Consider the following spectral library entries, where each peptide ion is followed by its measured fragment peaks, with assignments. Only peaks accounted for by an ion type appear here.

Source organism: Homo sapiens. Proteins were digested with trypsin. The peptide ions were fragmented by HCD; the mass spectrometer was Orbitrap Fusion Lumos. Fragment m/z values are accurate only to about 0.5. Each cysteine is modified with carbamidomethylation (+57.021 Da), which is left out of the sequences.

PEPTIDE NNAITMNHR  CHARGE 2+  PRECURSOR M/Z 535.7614
(110.2,31) (imm(H)), (175.2,143) (y1), (201.1,185) (a2), (211.1,40) (b2-H2O), (212.1,175) (b2-NH3), (229.1,592) (b2), (283.1,149) (b3-NH3), (300.1,532) (b3), (312.2,104) (y2), (329.7,41) (y5^2)
(386.3,35) (y6^2), (422.0,106) (y7^2), (426.3,150) (y3), (557.3,215) (y4), (558.2,43) (y4 isotope), (640.3,42) (y5-H2O), (641.3,136) (y5-NH3), (658.3,999) (y5), (659.3,296) (y5 isotope), (753.4,38) (y6-H2O)
(754.3,60) (y6-NH3), (771.3,641) (y6), (772.3,224) (y6 isotope), (825.4,45) (y7-NH3), (842.4,369) (y7)
Match confidence: 99%